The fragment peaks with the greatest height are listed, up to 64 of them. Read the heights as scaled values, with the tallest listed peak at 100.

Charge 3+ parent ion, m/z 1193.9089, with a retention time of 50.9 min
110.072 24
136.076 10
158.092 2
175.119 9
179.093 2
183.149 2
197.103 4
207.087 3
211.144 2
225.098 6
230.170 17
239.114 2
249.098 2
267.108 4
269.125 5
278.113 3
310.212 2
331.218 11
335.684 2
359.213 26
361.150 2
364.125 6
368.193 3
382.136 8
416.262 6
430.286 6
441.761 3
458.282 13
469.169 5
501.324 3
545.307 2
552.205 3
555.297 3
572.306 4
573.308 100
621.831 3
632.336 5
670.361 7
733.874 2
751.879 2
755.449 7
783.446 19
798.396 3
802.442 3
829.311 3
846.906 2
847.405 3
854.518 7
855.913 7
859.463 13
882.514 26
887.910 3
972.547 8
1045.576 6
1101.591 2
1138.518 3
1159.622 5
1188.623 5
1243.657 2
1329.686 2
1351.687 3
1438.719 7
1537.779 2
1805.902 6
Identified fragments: 175.119: y(1)+, 416.262: y(3)+, 545.307: y(4)+, 632.336: y(5)+, 802.442: y(7)+, 859.463: y(8)+, 972.547: y(9)+, 1101.591: y(10)+, 1188.623: y(11)+, 1351.687: y(12)+, 1438.719: y(13)+, 1537.779: y(14)+, 1805.902: y(17)+, 359.213: b(1)+, 458.282: b(2)+, 573.308: b(3)+, 670.361: b(4)+, 783.446: b(5)+, 882.514: b(6)+, 1045.576: b(7)+, 1159.622: b(8)+, 887.910: b(13)++, 158.092: y(1)-NH3+, 555.297: b(3)-H2O+, 1329.686: b(10)-CH4SO+, 331.218: a(1)+, 430.286: a(2)+, 755.449: a(5)+, 854.518: a(6)+, 183.149: PL-CO internal, 197.103: SH-CO internal, 207.087: SH-H2O internal, 211.144: PL internal, 225.098: SH internal, 239.114: HE-CO internal, 249.098: HE-H2O internal, 267.108: HE internal, 269.125: PGN internal, 278.113: YN internal, 310.212: PLV internal, 364.125: HED-H2O internal, 368.193: PGNV internal, 382.136: HED internal, 469.169: SHED internal, 110.072: immonium H, 136.076: immonium Y, 230.170: tag ion
Proposed peptide: [+229.1629]-EVDPLVYNM[+15.9949]SHEDPGNVSYSEIGGLSEQIR
Conf.: high
PTMs: a TMT 6/10/11-plex tag on the N-terminus and oxidation on M9
Precursor mass error: +0.3 ppm
Share of listed intensity explained: 89%
Backbone bonds with an ion: 21 of 29
Protein: 26S proteasome regulatory subunit 10B (Psmc6, P62334)
Location: 114-143
Precursor neutral mass: 3578.705 Da

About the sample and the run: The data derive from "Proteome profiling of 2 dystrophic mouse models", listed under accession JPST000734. The sample was prepared from Mus musculus. Sample conditions: strain: C57BL/6 background; material: tibialis anterior muscle; health: mixed: healthy and Duchenne muscular dystrophy models; time: 80 weeks of age; multiplexed genotypes: wild type, mdx, mdx52 (3 mice each); fraction: IEF fraction 15. The protease used was trypsin. Precursors were fragmented using HCD; instrument: Q Exactive.